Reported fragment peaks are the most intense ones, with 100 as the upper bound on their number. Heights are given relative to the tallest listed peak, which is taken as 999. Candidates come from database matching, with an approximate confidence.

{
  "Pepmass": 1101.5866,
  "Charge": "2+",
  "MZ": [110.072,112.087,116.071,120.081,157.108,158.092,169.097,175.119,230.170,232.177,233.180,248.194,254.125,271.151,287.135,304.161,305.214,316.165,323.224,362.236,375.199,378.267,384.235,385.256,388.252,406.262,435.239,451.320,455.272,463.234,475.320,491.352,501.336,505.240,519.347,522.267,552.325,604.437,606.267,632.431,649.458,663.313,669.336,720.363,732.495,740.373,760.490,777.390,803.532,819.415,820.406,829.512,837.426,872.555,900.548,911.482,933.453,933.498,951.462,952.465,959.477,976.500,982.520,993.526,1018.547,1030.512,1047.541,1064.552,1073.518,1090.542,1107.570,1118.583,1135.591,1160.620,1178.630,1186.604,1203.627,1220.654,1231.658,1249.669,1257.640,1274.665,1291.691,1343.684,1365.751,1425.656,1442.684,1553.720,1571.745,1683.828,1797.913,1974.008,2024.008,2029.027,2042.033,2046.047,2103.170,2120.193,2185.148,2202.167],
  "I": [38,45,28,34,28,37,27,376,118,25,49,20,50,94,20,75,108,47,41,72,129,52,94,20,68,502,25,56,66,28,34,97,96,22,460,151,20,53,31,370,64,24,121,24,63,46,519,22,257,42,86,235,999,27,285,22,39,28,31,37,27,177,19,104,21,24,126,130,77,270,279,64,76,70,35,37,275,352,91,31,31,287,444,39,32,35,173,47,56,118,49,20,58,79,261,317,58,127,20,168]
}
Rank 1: (tmtpro)-TILQC(triox)ALNRPAFFAER
How sure: 0.90
Formula: C91[13C]7H157N25[15N]2O28S; Theoretical neutral mass: 2201.1588 Da; Error: -0.1 ppm; Backbone bonds with an ion: 15 of 15; Protein: Annexin A7 (ANXA7, P20073); Residues: 409-424; Taxon: Homo sapiens; Order not fixed by the main ion series: none
Identified fragments: 112.087 immonium R-NH3; 120.081 immonium F; 157.108 y_1-H2O; 158.092 y_1-NH3; 169.097 int PA; 175.119 y_1; 271.151 int NR; 287.135 y_2-NH3; 304.161 y_2; 305.214 intact tag; 316.165 int PAF; 375.199 y_3; 378.267 a_1; 384.235 int LNR; 406.262 b_1; 455.272 int ALNR; 463.234 int PAFF; 491.352 a_2; 501.336 b_2-H2O; 505.240 y_4-NH3; 519.347 b_2; 522.267 y_4; 604.437 a_3; 632.431 b_3; 663.313 int PAFFAE; 669.336 y_5; 732.495 a_4; 740.373 y_6; 760.490 b_4; 819.415 y_7-H2O; 820.406 y_7-NH3; 837.426 y_7; 911.482 b_5; 976.500 y_8-NH3; 982.520 b_6; 993.526 y_8; 1090.542 y_9-NH3; 1107.570 y_9; 1203.627 y_10-NH3; 1220.654 y_10; 1274.665 y_11-NH3; 1291.691 y_11; 1365.751 b_9; 1425.656 y_12-NH3; 1442.684 y_12; 1553.720 y_13-NH3; 1683.828 y_14; 2202.167 p

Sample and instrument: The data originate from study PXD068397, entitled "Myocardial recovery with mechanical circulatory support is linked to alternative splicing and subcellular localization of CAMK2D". The sample derives from Homo sapiens. Proteins were digested with trypsin. MS/MS acquired on Q Exactive HF-X. Processing: isotope clusters collapsed and converted to charge 1; other peaks left as measured.